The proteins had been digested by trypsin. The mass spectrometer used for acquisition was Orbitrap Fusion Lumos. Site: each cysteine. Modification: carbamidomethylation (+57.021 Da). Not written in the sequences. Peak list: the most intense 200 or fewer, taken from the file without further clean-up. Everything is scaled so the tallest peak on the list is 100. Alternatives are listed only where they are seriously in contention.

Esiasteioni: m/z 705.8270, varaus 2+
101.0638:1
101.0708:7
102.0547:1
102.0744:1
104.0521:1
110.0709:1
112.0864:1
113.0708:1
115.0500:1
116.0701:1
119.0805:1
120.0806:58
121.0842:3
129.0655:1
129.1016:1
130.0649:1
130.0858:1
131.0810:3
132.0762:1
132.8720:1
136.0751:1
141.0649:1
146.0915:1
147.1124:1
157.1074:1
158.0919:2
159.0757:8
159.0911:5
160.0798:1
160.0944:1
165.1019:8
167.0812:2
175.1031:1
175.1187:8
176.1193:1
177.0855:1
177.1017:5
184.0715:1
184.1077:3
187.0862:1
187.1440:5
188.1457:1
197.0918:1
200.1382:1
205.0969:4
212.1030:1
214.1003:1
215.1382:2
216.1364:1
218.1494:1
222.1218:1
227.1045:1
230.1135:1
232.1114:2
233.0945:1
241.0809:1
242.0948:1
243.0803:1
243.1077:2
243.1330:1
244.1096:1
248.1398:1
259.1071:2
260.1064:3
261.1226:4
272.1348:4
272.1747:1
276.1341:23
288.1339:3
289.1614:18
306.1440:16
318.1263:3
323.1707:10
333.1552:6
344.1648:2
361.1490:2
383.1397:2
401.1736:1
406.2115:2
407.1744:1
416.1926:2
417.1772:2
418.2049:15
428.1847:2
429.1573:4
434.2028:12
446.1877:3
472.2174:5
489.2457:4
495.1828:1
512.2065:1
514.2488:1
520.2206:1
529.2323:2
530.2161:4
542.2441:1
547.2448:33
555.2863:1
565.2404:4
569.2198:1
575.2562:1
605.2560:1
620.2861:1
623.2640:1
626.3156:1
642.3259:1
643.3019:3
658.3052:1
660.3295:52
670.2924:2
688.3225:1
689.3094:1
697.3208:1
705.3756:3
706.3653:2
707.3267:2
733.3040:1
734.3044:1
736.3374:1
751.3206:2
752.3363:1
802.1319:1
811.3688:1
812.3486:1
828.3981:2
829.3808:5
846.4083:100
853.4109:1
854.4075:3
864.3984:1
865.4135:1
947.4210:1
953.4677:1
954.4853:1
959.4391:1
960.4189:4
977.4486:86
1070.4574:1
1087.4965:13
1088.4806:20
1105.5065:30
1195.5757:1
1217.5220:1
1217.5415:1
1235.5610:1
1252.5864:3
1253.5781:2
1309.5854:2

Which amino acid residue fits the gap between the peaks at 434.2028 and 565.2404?
Taking the difference yields 131.0376, in agreement with methionine (M), residue mass 131.0405.

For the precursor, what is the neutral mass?
First m/z − 1.00728, then × 2: 1409.639 Da.

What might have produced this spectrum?
TGFQMWLEENR (prob. 0.99)

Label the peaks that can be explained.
[(175.1187, "y1 +R"), (289.1614, "y2 +N"), (418.2049, "y3 +E"), (547.2448, "y4 +E"), (660.3295, "y5 +L"), (846.4083, "y6 +W"), (977.4486, "y7 +M"), (1105.5065, "y8 +Q"), (1309.5854, "y10 +GF"), (159.0757, "b2 +TG"), (306.1440, "b3 +F"), (434.2028, "b4 +Q"), (565.2404, "b5 +M"), (751.3206, "b6 +W"), (864.3984, "b7 +L"), (157.1074, "y1-H2O"), (158.0919, "y1-NH3"), (272.1348, "y2-NH3"), (401.1736, "y3-NH3"), (529.2323, "y4-H2O"), (530.2161, "y4-NH3"), (643.3019, "y5-NH3"), (828.3981, "y6-H2O"), (829.3808, "y6-NH3"), (959.4391, "y7-H2O"), (960.4189, "y7-NH3"), (1087.4965, "y8-H2O"), (1088.4806, "y8-NH3"), (141.0649, "b2-H2O"), (288.1339, "b3-H2O"), (416.1926, "b4-H2O"), (417.1772, "b4-NH3"), (733.3040, "b6-H2O"), (131.0810, "a2"), (177.1017, "internal GF-CO"), (205.0969, "internal GF"), (215.1382, "internal LE-CO"), (232.1114, "internal QM-CO"), (243.1330, "internal LE"), (248.1398, "internal FQ-CO"), (260.1064, "internal QM"), (276.1341, "internal FQ"), (318.1263, "internal MW"), (333.1552, "internal GFQ"), (407.1744, "internal FQM"), (446.1877, "internal QMW"), (101.0708, "immonium Q"), (102.0547, "immonium E"), (104.0521, "immonium M"), (112.0864, "immonium R-NH3"), (120.0806, "immonium F"), (159.0911, "immonium W"), (102.0744, "immonium Q iso1"), (121.0842, "immonium F iso1"), (160.0798, "b2 iso1"), (160.0944, "immonium W iso1")]

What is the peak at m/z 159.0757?
That's b2 at m/z 159.0757, in other words the first 2 residues (TG), charge 1+.

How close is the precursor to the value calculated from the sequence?
We calculate m/z 705.8272, so the error is -0.2 ppm.

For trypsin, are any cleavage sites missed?
None.

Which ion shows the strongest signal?
m/z 846.4083, ion y6, the last 6 residues (WLEENR), charge 1+.